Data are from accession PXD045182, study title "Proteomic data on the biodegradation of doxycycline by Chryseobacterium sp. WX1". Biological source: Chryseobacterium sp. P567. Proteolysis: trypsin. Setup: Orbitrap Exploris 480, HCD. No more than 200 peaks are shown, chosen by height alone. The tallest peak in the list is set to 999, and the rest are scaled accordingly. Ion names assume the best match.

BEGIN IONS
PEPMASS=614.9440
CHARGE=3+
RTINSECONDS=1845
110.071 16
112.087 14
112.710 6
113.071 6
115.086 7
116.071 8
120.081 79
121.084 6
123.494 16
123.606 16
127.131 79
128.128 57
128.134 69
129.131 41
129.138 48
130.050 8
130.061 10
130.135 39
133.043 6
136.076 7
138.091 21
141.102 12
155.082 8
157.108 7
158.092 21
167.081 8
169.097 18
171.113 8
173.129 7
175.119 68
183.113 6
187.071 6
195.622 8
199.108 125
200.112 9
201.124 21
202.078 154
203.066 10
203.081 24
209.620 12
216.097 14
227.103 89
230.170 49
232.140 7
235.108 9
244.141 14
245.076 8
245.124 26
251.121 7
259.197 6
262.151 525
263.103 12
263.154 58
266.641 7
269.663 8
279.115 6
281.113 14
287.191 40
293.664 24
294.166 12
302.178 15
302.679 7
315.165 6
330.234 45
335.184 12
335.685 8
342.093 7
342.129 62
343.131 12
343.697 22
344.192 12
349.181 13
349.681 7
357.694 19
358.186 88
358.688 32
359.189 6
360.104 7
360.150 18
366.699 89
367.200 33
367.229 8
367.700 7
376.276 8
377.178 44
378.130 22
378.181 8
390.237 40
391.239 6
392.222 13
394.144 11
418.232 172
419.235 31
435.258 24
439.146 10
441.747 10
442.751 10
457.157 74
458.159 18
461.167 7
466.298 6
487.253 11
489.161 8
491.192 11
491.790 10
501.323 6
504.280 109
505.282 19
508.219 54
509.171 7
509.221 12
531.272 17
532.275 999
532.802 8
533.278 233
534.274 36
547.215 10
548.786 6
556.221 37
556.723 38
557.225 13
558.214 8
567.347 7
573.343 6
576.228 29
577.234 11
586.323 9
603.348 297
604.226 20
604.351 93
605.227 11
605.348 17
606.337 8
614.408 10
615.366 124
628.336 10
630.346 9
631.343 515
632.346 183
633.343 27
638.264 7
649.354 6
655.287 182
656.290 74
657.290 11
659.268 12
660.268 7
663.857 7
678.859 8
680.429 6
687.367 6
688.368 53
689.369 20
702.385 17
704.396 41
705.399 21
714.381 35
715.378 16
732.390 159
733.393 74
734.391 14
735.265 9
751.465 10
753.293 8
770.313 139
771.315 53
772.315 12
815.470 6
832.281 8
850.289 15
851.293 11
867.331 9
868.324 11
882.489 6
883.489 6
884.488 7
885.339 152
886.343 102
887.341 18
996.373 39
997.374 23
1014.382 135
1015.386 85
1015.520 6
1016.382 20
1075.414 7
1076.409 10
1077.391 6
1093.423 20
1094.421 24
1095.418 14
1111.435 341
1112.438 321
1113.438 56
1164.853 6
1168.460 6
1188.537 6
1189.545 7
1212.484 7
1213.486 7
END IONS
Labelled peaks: 532.28 -> b3 | 262.15 -> y2 | 631.34 -> b4 | 1111.44 -> y9 | 1112.44 -> y9 iso1 | 603.35 -> a4 | 533.28 -> b3 iso1 | 632.35 -> b4 iso1 | 655.29 -> y5 | 418.23 -> b2 | 732.39 -> b5 | 885.34 -> y7 | 770.31 -> y6 | 1014.38 -> y8 | 199.11 -> internal-TP | 504.28 -> a3 | 886.34 -> y7 iso1 | 604.35 -> a4 iso1 | 227.10 -> internal-PE | 1015.39 -> y8 iso1 | 120.08 -> F immonium | 127.13 -> tag reporter | 656.29 -> y5 iso1 | 457.16 -> internal-PEDD | 733.39 -> b5 iso1 | 128.13 -> tag reporter | 175.12 -> y1 | 342.13 -> internal-PED | 263.15 -> y2 iso1 | 128.13 -> tag reporter | 1113.44 -> y9 iso2 | 508.22 -> y4 | 771.32 -> y6 iso1 | 230.17 -> intact tag | 129.14 -> tag reporter | 377.18 -> y3 | 704.40 -> a5 | 129.13 -> tag reporter | 390.24 -> a2 | 287.19 -> b1 | 996.37 -> y8-H2O | 130.14 -> tag reporter | 556.72 -> y9²⁺ iso1 | 556.22 -> y9²⁺ | 714.38 -> b5-H2O | 419.24 -> b2 iso1 | 633.34 -> b4 iso2 | 245.12 -> y2-NH3 | 1094.42 -> y9-H2O iso1 | 997.37 -> y8-H2O iso1 | 378.13 -> internal-DDF | 158.09 -> y1-NH3 | 201.12 -> internal-VT | 705.40 -> a5 iso1 | 604.23 -> internal-PEDDF | 1016.38 -> y8 iso2 | 1093.42 -> y9-H2O | 505.28 -> a3 iso1 | 887.34 -> y7 iso2 | 360.15 -> y3-NH3 | 458.16 -> internal-PEDD iso1 | 715.38 -> b5-H2O iso1 | 1095.42 -> y9-H2O iso2 | 244.14 -> y2-H2O | 112.09 -> R-NH3 immonium | 734.39 -> b5 iso2 | 557.23 -> y9²⁺ iso2 | 772.32 -> y6 iso2 | 509.22 -> y4 iso1 | 343.13 -> internal-PED iso1 | 263.10 -> internal-DF | 491.19 -> y4-NH3 | 394.14 -> internal-DFM | 657.29 -> y5 iso2 | 605.23 -> internal-PEDDF iso1 | 547.22 -> y9-H2O²⁺ | 203.07 -> internal-DS | 867.33 -> y7-H2O | 235.11 -> internal-DF-CO | 735.27 -> internal-PEDDFM | 200.11 -> internal-TP iso1 | 245.08 -> internal-ED | 753.29 -> y6-NH3 | 378.18 -> y3 iso1 | 171.11 -> internal-TP-CO | 509.17 -> internal-DDFM | 638.26 -> y5-NH3 | 360.10 -> internal-EDD | 157.11 -> y1-H2O | 251.12 -> internal-FM-CO | 1189.55 -> b9 iso1 | 1212.48 -> y10 | 173.13 -> internal-VT-CO | 1213.49 -> y10 iso1 | 342.09 -> internal-EDD-H2O | 391.24 -> a2 iso1 | 279.12 -> internal-FM | 259.20 -> a1 | 1188.54 -> b9 | 183.11 -> internal-VT-H2O | 121.08 -> F immonium iso1 | 315.17 -> internal-NVT
Leading candidate: (tmt)-GMNVTPEDDFMDSR
ID confidence: 0.99
Elemental formula: C73[13C]4H120N19[15N]O28S2
Monoisotopic mass: 1841.8127 Da
Explained intensity: 82%
Backbone bonds with an ion: 13 of 13
Measured neutral mass: 1841.810 Da
Order not shown by the fragments: none